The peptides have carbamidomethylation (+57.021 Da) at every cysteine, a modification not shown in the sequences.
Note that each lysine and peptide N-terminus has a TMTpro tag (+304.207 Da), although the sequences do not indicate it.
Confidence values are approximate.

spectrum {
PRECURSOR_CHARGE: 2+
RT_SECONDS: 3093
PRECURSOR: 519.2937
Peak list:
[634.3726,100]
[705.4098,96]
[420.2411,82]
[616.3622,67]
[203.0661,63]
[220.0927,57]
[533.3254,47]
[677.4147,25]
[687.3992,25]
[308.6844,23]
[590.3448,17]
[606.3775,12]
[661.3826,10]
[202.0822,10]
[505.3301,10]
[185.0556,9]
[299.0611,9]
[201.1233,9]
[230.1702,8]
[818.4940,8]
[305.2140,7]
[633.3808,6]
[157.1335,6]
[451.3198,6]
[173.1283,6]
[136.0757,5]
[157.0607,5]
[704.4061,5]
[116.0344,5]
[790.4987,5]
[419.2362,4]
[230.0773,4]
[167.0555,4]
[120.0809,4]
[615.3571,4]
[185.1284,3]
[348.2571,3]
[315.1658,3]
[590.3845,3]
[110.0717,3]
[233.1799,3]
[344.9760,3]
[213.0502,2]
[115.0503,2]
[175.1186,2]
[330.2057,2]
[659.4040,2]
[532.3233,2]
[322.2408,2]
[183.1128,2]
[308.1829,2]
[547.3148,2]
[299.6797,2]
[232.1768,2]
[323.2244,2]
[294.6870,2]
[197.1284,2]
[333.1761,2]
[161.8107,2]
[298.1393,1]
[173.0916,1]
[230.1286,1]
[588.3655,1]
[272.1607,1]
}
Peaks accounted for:
- y2 +SN, 220.0927
- y3 +L, 333.1761
- b1 +D, 420.2411
- b2 +L, 533.3254
- b3 +T, 634.3726
- b4 +A, 705.4098
- b5 +L, 818.4940
- y1-H2O, 115.0503
- y1-NH3, 116.0344
- y2-H2O, 202.0822
- y2-NH3, 203.0661
- y3-H2O, 315.1658
- b3-H2O, 616.3622
- b4-H2O, 687.3992
- a2, 505.3301
- a3, 606.3775
- a4, 677.4147
- a5, 790.4987
- int AL-CO, 157.1335
- int TA, 173.0916
- int LS-CO, 173.1283
- int LS-H2O, 183.1128
- int AL, 185.1284
- int LS, 201.1233
- int ALS, 272.1607
- cleaved tag, 305.2140
Potential peptides:
1) DLTALSN - good
Mods: only the fixed ones | Formula: C38[13C]7H77N9[15N]2O16 | Calculated monoisotopic mass: 1036.5725 Da | Precursor error: +0.3 ppm | Matched intensity: 80% | Backbone bonds with an ion: 5 of 6 | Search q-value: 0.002 | Protein match: Aminopeptidase N (ANPEP, P15144) | Protein's organism: Homo sapiens | Neutral mass: 1036.573 Da | Order not fixed by the main ion series: S6-N7

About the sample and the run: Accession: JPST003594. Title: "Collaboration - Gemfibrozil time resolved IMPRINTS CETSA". The sample under study is from Homo sapiens. Time-resolved IMPRINTS-CETSA (thermal shift proteomics) study of PC3 prostate cancer cells treated with 1 mM gemfibrozil, to find proteins whose thermal stability changes over time after treatment. DMSO control and four treatment times (30 min, 2 h, 6 h, 12 h) in three biological replicates were TMT16-multiplexed per heating temperature and fractionated before LC-MS. Sample conditions: strain: PC3; fraction: 7. Protein cleavage by trypsin. Acquisition details: instrument Q Exactive, fragmentation HCD.